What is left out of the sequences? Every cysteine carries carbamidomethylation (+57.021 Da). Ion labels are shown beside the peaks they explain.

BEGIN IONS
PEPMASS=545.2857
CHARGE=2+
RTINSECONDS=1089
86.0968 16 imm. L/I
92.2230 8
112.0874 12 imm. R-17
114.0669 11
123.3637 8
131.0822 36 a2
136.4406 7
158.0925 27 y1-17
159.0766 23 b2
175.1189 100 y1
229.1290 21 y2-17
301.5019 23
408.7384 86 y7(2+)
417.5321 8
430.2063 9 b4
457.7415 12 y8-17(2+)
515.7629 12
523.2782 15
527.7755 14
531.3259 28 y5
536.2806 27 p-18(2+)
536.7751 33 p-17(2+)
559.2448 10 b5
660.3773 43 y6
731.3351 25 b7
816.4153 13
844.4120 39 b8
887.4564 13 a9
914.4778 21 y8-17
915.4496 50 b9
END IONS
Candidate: SADRETALAR
ID confidence: confident
Lower-ranked matches: none
PTMs: none
Elemental formula: C43H76N16O17
Error: -0.5 ppm
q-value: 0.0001
Protein match: Glutamate ABC transporter substrate-binding protein (OGH68_27325, A0ABY6ICR7)
Location: 90-99
Organism: Streptomyces peucetius
Precursor neutral mass: 1088.557 Da
Stretches of unproven order: S1-A2, T6-A7

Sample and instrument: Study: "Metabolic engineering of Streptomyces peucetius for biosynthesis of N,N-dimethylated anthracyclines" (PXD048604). Source organism: Streptomyces peucetius subsp. caesius. Cleaved with trypsin. Mass spectrometer: Q Exactive HF. Fragmentation method: HCD.